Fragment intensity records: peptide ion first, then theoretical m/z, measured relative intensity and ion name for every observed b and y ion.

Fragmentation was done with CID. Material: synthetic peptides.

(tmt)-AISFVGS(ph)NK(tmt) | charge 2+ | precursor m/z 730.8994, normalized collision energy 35
{301.207, 250} [b1]
{357.673, 30} [y4^2]
{376.276, 750} [y1]
{407.207, 30} [y5^2]
{414.291, 550} [b2]
{480.741, 10} [y6^2]
{490.319, 1000} [y2]
{501.323, 280} [b3]
{524.257, 50} [y7^2]
{580.799, 10} [y8^2]
{648.392, 480} [b4]
{657.317, 160} [y3]
{714.339, 370} [y4]
{747.460, 580} [b5]
{804.482, 220} [b6]
{813.407, 120} [y5]
{960.475, 140} [y6]
{971.480, 100} [b7]
{1047.507, 270} [y7]
{1085.523, 140} [b8]
{1160.591, 120} [y8]

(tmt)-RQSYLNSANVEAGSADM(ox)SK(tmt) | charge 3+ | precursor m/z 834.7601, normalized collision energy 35
{376.276, 30} [y1]
{463.308, 50} [y2]
{496.280, 10} [b6^2]
{506.253, 20} [y8^2]
{539.796, 20} [b7^2]
{575.314, 40} [b8^2]
{610.343, 70} [y3]
{632.336, 300} [b9^2]
{681.870, 160} [b10^2]
{725.370, 80} [y4]
{746.391, 390} [b11^2]
{764.425, 20} [b4]
{781.910, 220} [b12^2]
{796.407, 60} [y5]
{810.421, 120} [b13^2]
{813.386, 1000} [y14^2]
{853.937, 90} [b14^2]
{877.509, 40} [b5]
{883.439, 30} [y6]
{889.455, 90} [b15^2]
{940.461, 100} [y7]
{946.969, 320} [b16^2]
{991.552, 10} [b6]
{1011.498, 90} [y8]
{1020.486, 40} [b17^2]
{1064.002, 10} [b18^2]
{1078.584, 10} [b7]
{1140.540, 70} [y9]
{1149.621, 20} [b8]
{1239.609, 10} [y10]
{1263.664, 20} [b9]
{1362.733, 20} [b10]
{1491.775, 20} [b11]
{1562.812, 10} [b12]

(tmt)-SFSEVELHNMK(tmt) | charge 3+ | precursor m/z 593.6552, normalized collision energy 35
{376.276, 280} [y1]
{379.713, 450} [y4^2]
{436.255, 250} [y5^2]
{464.271, 20} [b2]
{500.776, 20} [y6^2]
{507.316, 480} [y2]
{550.310, 170} [y7^2]
{551.303, 30} [b3]
{579.803, 350} [b8^2]
{614.831, 20} [y8^2]
{621.359, 1000} [y3]
{636.825, 460} [b9^2]
{658.348, 10} [y9^2]
{680.345, 320} [b4]
{702.345, 110} [b10^2]
{731.882, 20} [y10^2]
{758.418, 260} [y4]
{779.414, 140} [b5]
{871.502, 30} [y5]
{908.456, 580} [b6]
{1000.545, 10} [y6]
{1021.540, 480} [b7]

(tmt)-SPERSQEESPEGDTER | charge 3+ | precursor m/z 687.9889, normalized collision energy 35
{289.132, 20} [y5^2]
{317.202, 40} [b1]
{350.203, 30} [b4^2]
{393.719, 10} [b5^2]
{402.180, 30} [y7^2]
{405.209, 340} [y3]
{457.748, 30} [b6^2]
{522.270, 130} [b7^2]
{543.298, 70} [b3]
{577.258, 160} [y5]
{586.791, 190} [b8^2]
{630.307, 130} [b9^2]
{706.300, 20} [y6]
{743.355, 170} [b11^2]
{760.335, 80} [y13^2]
{771.865, 40} [b12^2]
{786.431, 10} [b5]
{803.353, 130} [y7]
{829.379, 1000} [b13^2]
{873.382, 80} [y15^2]
{879.903, 80} [b14^2]
{890.385, 140} [y8]
{944.424, 270} [b15^2]
{1019.428, 60} [y9]
{1148.470, 10} [y10]
{1172.574, 10} [b8]
{1259.607, 20} [b9]
{1363.561, 20} [y12]